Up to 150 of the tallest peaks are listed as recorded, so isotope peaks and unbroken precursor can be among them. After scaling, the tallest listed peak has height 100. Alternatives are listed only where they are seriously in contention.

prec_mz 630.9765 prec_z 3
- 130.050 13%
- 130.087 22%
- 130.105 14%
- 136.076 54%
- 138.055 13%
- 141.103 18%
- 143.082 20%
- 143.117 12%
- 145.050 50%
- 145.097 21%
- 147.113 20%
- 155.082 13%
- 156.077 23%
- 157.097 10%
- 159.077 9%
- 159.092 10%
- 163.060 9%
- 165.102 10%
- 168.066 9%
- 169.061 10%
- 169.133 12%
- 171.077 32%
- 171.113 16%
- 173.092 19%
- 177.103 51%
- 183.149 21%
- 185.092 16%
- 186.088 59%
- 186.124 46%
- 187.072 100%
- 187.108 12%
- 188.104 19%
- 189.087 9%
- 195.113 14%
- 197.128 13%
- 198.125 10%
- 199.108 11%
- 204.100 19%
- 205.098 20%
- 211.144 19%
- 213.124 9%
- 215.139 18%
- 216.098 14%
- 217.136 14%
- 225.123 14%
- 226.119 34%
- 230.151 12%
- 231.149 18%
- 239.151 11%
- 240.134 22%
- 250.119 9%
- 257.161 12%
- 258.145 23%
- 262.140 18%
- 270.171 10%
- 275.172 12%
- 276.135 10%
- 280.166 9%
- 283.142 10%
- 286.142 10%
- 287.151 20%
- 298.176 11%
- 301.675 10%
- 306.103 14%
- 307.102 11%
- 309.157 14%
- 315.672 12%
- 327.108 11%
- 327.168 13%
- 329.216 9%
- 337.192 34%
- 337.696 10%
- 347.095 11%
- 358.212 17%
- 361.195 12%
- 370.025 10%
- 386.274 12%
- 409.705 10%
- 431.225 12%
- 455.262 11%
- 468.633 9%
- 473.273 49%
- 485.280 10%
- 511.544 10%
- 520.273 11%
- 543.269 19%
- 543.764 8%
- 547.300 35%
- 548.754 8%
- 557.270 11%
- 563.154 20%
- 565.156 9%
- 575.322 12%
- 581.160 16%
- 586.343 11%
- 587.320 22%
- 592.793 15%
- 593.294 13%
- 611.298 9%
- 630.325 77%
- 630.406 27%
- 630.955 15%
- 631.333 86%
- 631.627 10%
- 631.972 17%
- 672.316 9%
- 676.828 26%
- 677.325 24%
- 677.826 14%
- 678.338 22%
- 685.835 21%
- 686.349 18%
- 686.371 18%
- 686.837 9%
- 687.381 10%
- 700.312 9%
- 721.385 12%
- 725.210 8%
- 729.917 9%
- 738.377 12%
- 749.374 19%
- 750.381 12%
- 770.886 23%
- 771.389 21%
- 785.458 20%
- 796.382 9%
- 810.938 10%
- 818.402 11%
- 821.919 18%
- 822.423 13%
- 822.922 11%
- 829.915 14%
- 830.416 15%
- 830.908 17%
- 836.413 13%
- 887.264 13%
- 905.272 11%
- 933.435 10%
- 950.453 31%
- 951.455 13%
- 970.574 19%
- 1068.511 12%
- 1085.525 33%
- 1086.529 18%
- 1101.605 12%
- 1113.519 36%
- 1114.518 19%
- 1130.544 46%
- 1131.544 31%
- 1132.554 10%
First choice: FRKDMASNYKELGFQG
Probability: 99%
Molecular formula: C84H127N23O25S | Precursor error: -0.9 ppm | Explained intensity: 26% | Bond coverage: 9 of 15 | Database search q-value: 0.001 | Protein: Myoglobin (MB, P02144) | Residues: 139-154 | Residues the ladder does not order: F1-D4, K10-E11, L12-G13, Q15-G16
Fragment ions:
- 136.076: imm Y
- 186.088: y2-H2O
- 187.072: y2-NH3
- 204.100: y2
- 287.151: b2-NH3
- 409.705: b7-H2O++
- 547.300: b4
- 548.754: b9-NH3++
- 557.270: b9++
- 676.828: b11-H2O++
- 677.325: b11-H2O++ 13C
- 677.826: b11-H2O++ 13C2
- 678.338: b5
- 685.835: b11++
- 721.385: a6
- 749.374: b6
- 750.381: b6 13C
- 770.886: b13++
- 771.389: b13++ 13C
- 818.402: b7-H2O
- 836.413: b7
- 933.435: b8-NH3
- 950.453: b8
- 951.455: b8 13C
- 1085.525: a9
- 1086.529: a9 13C
- 1113.519: b9
- 1114.518: b9 13C

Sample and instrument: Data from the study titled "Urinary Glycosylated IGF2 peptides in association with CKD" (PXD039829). Sample: Homo sapiens. Recorded for this sample: material: urine; method: CE-MS/MS, Orbitrap Velos, positive mode, HCD. A protease was not used on the sample before the peptides were measured.